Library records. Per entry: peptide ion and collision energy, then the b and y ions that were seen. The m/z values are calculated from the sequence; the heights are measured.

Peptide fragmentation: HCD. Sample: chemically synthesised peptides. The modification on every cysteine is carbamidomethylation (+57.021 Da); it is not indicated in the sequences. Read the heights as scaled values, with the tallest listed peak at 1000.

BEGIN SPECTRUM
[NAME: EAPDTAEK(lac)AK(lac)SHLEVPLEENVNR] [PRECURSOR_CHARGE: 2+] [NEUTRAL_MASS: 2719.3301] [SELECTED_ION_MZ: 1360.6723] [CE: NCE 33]
mass/charge Abundance   assignment
-----------------------------------
175.119     163         y1
502.273     151         y4
970.495     1000        y8
1069.564    254         y9
1154.593    116         y19++
1198.606    124         y10
1260.632    174         y21++
1311.690    191         y11
1448.749    261         y12
1535.781    268         y13
1651.781    150         b14
1735.897    109         y14
1750.849    127         b15
END SPECTRUM

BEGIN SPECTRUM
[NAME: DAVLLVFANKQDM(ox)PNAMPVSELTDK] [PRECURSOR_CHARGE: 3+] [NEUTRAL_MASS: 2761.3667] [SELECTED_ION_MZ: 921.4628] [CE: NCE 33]
mass/charge Abundance   assignment
-----------------------------------
147.113     1000        y1
187.071     492         b2
262.140     146         y2
286.140     887         b3
363.187     306         y3
399.224     427         b4
476.271     238         y4
512.308     292         b5
791.415     317         y7
846.384     147         y15++
END SPECTRUM

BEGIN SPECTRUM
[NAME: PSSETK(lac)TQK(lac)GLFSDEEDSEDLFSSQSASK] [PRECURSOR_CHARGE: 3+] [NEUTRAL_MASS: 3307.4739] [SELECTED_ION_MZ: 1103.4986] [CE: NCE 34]
mass/charge Abundance   assignment
-----------------------------------
147.113     498         y1
185.092     169         b2
272.124     1000        b3
305.182     281         y3
392.214     618         y4
401.167     291         b4
520.273     463         y5
1188.574    304         b10
END SPECTRUM

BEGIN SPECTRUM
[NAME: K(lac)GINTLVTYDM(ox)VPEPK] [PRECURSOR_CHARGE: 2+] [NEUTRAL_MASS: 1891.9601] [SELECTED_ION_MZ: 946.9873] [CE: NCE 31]
mass/charge Abundance   assignment
-----------------------------------
147.113     156         y1
244.166     883         y2
258.145     701         b2
371.229     936         b3
373.208     36          y3
470.261     1000        y4
485.272     194         b4
497.731     6           y8++
569.329     196         y5
586.320     142         b5
699.404     83          b6
712.361     2           b12++
716.365     163         y6
798.472     22          b7
825.408     8           b14++
831.392     154         y7
846.929     22          y15++
899.520     5           b8
994.455     81          y8
1062.583    10          b9
1095.503    478         y9
1194.571    405         y10
1307.655    128         y11
1324.645    2           b11
1408.703    85          y12
1423.714    3           b12
1522.746    74          y13
1635.830    10          y14
END SPECTRUM

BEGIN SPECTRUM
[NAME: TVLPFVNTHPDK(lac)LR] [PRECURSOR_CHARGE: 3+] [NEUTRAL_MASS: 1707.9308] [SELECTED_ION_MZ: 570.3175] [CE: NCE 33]
mass/charge Abundance   assignment
-----------------------------------
175.119     91          y1
201.123     909         b2
288.203     25          y2
314.207     64          b3
350.703     102         y5++
419.233     70          y6++
469.756     32          y7++
488.319     170         y3
526.778     115         y8++
576.312     329         y9++
603.346     59          y4
649.846     360         y10++
698.373     760         y11++
700.399     1000        y5
711.375     8           b12++
754.915     212         y12++
837.458     286         y6
938.505     191         y7
1052.548    395         y8
1151.617    191         y9
1221.626    15          b11
1298.685    94          y10
END SPECTRUM

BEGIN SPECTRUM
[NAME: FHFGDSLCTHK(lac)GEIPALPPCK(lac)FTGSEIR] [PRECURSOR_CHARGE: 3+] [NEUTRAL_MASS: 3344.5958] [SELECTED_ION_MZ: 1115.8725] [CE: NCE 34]
mass/charge Abundance   assignment
-----------------------------------
175.119     1000        y1
285.135     796         b2
288.203     226         y2
662.347     99          y6
1421.670    631         b24++
1459.642    117         b12
END SPECTRUM

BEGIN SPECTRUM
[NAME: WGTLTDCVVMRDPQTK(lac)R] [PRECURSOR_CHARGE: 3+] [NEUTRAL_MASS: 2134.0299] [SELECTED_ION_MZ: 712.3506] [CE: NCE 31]
mass/charge Abundance   assignment
-----------------------------------
175.119     619         y1
244.108     432         b2
345.156     483         b3
351.201     23          y5++
458.240     49          b4
476.283     7           y3
486.765     37          y7++
552.285     262         y8++
559.287     75          b5
601.819     33          y9++
651.353     131         y10++
660.315     21          b11++
674.314     70          b6
701.394     1000        y5
717.829     28          b12++
816.421     50          y6
895.948     41          y14++
974.983     469         y16++
END SPECTRUM

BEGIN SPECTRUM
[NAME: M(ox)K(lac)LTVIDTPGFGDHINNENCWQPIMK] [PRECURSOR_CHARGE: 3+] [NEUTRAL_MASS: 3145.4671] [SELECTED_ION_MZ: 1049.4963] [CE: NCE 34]
mass/charge Abundance   assignment
-----------------------------------
147.113     313         y1
278.153     343         y2
348.159     696         b2
461.243     554         b3
488.290     1000        y4
544.289     151         b9++
562.291     141         b4
1078.986    103         y18++
END SPECTRUM

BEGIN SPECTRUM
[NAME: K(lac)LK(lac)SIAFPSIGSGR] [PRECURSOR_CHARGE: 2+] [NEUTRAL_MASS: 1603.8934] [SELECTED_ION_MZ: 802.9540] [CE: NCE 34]
mass/charge Abundance   assignment
-----------------------------------
175.119     129         y1
232.140     41          y2
314.207     288         b2
337.185     18          y7++
376.194     138         y4
489.278     43          y5
514.324     454         b3
576.310     47          y6
601.356     72          b4
673.363     764         y7
714.440     14          b5
785.477     21          b6
820.431     418         y8
891.468     804         y9
1004.552    341         y10
1091.584    1000        y11
1291.700    656         y12
1404.785    80          y13
END SPECTRUM

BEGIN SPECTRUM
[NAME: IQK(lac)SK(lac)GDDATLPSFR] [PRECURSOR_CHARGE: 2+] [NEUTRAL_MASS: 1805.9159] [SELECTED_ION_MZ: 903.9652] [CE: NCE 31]
mass/charge Abundance   assignment
-----------------------------------
175.119     661         y1
242.150     420         b2
322.187     21          y2
409.219     14          y3
442.266     362         b3
451.235     15          b7++
506.272     1000        y4
511.251     24          y9++
529.298     35          b4
544.267     15          b9++
619.356     80          y5
683.336     14          y12++
720.404     140         y6
729.414     24          b5
783.394     107         y13++
786.436     65          b6
791.441     253         y7
847.423     47          y14++
906.468     106         y8
1016.490    15          b8
1021.495    144         y9
1078.516    457         y10
1087.527    24          b9
1278.632    106         y11
1365.664    269         y12
1565.781    274         y13
END SPECTRUM

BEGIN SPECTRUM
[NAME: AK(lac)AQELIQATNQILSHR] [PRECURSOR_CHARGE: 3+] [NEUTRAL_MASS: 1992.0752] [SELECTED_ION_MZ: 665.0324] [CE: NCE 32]
mass/charge Abundance   assignment
-----------------------------------
175.119     272         y1
256.651     3           y4++
272.160     1000        b2
312.178     142         y2
313.193     93          y5++
343.198     332         b3
377.222     11          y6++
399.210     366         y3
413.737     81          b7++
434.243     25          y7++
471.256     59          b4
484.767     44          y8++
512.294     390         y4
520.286     71          y9++
584.315     194         y10++
600.299     139         b5
625.378     204         y5
640.857     86          y11++
684.859     26          b12++
697.399     116         y12++
713.383     191         b6
753.437     173         y6
761.920     111         y13++
825.950     124         y14++
826.467     117         b7
861.468     435         y15++
867.480     257         y7
954.525     7           b8
961.526     28          y16++
968.527     273         y8
1025.563    9           b9
1039.564    526         y9
1126.610    3           b10
1167.623    427         y10
1280.707    151         y11
1393.791    56          y12
1522.834    20          y13
END SPECTRUM

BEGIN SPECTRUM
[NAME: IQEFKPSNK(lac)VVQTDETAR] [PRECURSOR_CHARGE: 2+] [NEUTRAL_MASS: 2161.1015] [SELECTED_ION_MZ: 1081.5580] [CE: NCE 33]
mass/charge Abundance   assignment
-----------------------------------
175.119     45          y1
242.150     276         b2
347.204     46          y3
371.193     341         b3
476.246     139         y4
518.261     56          b4
591.273     29          y5
646.356     16          b5
692.321     66          y6
743.409     24          b6
758.884     47          y13++
820.380     59          y7
822.931     88          y14++
896.465     25          y15++
919.448     115         y8
960.987     29          y16++
1018.516    72          y9
1025.016    13          y17++
1218.632    51          y10
1332.675    47          y11
1419.707    59          y12
1516.760    1000        y13
1644.855    74          y14
1686.870    16          b14
1791.924    19          y15
1920.966    30          y16
END SPECTRUM

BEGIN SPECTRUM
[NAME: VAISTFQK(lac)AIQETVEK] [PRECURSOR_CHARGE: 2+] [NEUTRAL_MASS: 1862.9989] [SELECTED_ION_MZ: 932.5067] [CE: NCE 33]
mass/charge Abundance   assignment
-----------------------------------
147.113     1000        y1
171.113     605         b2
276.155     155         y2
284.197     333         b3
371.229     204         b4
476.271     377         y4
605.314     273         y5
733.373     576         y6
846.457     615         y7
847.454     344         y14++
917.494     872         y8
1117.610    523         y9
1245.668    426         y10
1392.737    299         y11
1493.785    279         y12
1580.817    294         y13
END SPECTRUM